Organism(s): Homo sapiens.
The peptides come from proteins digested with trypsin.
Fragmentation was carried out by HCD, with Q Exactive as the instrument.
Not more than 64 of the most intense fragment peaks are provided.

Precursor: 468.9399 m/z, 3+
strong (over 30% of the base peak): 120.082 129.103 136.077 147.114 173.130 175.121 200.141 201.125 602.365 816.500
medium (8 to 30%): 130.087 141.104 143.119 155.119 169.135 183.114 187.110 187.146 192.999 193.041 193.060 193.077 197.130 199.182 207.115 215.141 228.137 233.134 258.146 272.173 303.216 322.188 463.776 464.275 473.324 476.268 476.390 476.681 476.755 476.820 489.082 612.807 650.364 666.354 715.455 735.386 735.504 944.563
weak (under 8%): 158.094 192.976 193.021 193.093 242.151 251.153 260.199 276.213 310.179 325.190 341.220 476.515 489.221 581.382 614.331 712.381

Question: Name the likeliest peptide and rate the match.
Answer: SLM[+15.9949]IQTLEAVKR, 0.99

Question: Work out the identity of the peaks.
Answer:
  158.09 y(1)-NH3
  173.13 a(2)
  175.12 y(1)
  183.11 b(2)-H2O
  201.13 b(2)
  303.22 y(2)
  463.78 y(8)-H2O++
  464.28 y(8)-NH3++
  473.32 y(4)
  602.37 y(5)
  715.46 y(6)
  816.50 y(7)
  944.56 y(8)